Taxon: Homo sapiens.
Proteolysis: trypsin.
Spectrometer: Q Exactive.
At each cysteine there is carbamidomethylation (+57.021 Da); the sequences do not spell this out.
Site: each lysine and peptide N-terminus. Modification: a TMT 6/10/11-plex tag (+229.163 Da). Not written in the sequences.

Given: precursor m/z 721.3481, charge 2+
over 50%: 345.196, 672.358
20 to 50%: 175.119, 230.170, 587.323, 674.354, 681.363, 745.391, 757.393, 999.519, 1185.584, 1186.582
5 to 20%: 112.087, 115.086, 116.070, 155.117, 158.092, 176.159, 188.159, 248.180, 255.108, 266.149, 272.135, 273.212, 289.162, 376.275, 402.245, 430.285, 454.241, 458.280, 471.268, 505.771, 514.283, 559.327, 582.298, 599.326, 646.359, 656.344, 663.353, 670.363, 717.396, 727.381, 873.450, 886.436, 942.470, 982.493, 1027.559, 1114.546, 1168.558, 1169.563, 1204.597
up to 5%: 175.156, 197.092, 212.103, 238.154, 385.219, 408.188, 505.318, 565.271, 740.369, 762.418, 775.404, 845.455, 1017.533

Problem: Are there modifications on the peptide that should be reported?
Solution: The answer is yes: phosphorylation on S7.

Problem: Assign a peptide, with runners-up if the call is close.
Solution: DLESAQS[Phospho]LNR (prob. 0.99)

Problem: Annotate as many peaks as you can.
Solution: 112.087 -> R-NH3 immonium | 158.092 -> y1-NH3 | 175.119 -> y1 | 230.170 -> whole tag | 272.135 -> y2-NH3 | 289.162 -> y2 | 345.196 -> b1 | 385.219 -> y3-NH3 | 402.245 -> y3 | 430.285 -> a2 | 458.280 -> b2 | 471.268 -> y4-H3PO4 | 559.327 -> a3 | 587.323 -> b3 | 599.326 -> y5-H3PO4 | 646.359 -> a4 | 656.344 -> b4-H2O | 670.363 -> y6-H3PO4 | 672.358 -> p-H3PO4++ | 674.354 -> b4 | 717.396 -> a5 | 727.381 -> b5-H2O | 745.391 -> b5 | 757.393 -> y7-H3PO4 | 845.455 -> a6 | 873.450 -> b6 | 886.436 -> y8-H3PO4 | 942.470 -> b7-H3PO4 | 999.519 -> y9-H3PO4

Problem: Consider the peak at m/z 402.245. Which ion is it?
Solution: For m/z 402.245, the assignment is y3: the last 3 residues (LNR), charge 1+.